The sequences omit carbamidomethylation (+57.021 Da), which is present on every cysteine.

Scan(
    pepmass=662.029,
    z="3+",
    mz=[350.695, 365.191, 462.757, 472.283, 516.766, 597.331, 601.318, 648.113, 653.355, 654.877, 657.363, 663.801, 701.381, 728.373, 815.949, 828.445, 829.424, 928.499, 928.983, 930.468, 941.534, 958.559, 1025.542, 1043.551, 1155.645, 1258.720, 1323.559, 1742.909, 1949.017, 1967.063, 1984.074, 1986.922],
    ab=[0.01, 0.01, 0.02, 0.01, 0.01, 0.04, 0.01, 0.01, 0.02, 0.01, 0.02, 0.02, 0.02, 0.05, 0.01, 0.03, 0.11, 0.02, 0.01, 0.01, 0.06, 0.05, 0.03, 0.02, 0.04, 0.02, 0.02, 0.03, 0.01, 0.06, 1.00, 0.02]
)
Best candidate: KIETEVAGLK(+86.04)TMLEAHK
Certainty: probable, 90%
Close rivals: none close
PTMs: hydroxyisobutyrylation on K10; Elemental formula: C87H150N22O28S; Calculated mass: 1983.0711 Da; Matched intensity: 82%; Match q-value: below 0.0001; Protein match: Mitochondrial calcium uniporter regulator 1 (Mcur1, Q9CXD6); Organism: Mus musculus; Observed mass: 1983.065 Da
Peak labels: 597.331: y5; 728.373: y6; 829.424: y7; 1043.551: y8; 1742.909: y15; 928.499: y16^2+; 472.283: b4; 601.318: b5; 350.695: b6^2+; 828.445: b8; 941.534: b9; 1155.645: b10; 1025.542: y8-H2O; 462.757: b9-NH3^2+; 1984.074: precursor

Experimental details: Taxonomy: Mus musculus. Recorded for this sample: material: kidney. Proteins were digested with trypsin. MS instrument: timsTOF Pro. Fragment m/z values are singly charged equivalents where a charge could be assigned, and as recorded otherwise.